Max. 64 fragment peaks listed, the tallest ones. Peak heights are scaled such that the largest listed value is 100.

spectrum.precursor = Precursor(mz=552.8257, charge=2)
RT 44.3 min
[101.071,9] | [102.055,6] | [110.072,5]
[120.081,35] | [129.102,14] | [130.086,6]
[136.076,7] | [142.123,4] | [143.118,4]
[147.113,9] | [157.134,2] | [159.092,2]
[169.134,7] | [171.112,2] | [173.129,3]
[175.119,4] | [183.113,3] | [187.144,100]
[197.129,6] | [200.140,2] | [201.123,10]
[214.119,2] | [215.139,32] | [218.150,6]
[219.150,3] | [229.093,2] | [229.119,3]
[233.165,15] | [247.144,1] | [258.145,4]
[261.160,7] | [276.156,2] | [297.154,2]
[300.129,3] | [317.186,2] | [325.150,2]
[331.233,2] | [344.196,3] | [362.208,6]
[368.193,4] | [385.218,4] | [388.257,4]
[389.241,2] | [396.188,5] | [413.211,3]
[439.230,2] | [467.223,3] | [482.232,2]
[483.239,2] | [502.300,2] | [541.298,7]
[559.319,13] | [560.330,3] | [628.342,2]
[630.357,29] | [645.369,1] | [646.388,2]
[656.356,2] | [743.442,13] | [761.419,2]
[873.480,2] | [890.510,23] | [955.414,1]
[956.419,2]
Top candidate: TIFLAGNGLAK [high]
PTMs: none
Molecular formula: C51H85N13O14
Monoisotopic mass: 1103.6339 Da
Error: +2.7 ppm
Intensity explained: 74%
Bonds covered: 9 of 10
From protein: LD14924p (Nxf3, Q8IQK4)
Organism: Drosophila melanogaster
Observed mass: 1103.637 Da
Order taken from the database: T1-I2
Fragment ions:
147.11  y1
218.15  y2
331.23  y3
388.26  y4
502.30  y5
559.32  y6
630.36  y7
743.44  y8
890.51  y9
215.14  b2
362.21  b3
129.10  y1-H2O
130.09  y1-NH3
200.14  y2-H2O
201.12  y2-NH3
873.48  y9-NH3
197.13  b2-H2O
344.20  b3-H2O
187.14  a2
143.12  int. GL-CO
171.11  int. GL
229.09  int. GNG
233.17  int. IF-CO
261.16  int. IF
300.13  int. AGNG
120.08  immonium F

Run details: The sample was taken from Drosophila melanogaster. The study asks how piRNA precursors from dual-strand clusters in Drosophila ovaries are exported from the nucleus, and identifies Bootlegger and Nxf3 as required factors. Nxf3 was immunoprecipitated from wild-type ovaries and its co-purifying proteins were identified by mass spectrometry. Recorded for this sample: strain: w1118; material: ovary; genotype: wild type (control); time: 3-5 days old; treatment: Nxf3 immunoprecipitation; extract: anti-Nxf3 immunoprecipitate, on-bead trypsin digest. Digest: trypsin. Mass spectrometer: Q Exactive HF. Fragmentation method: HCD.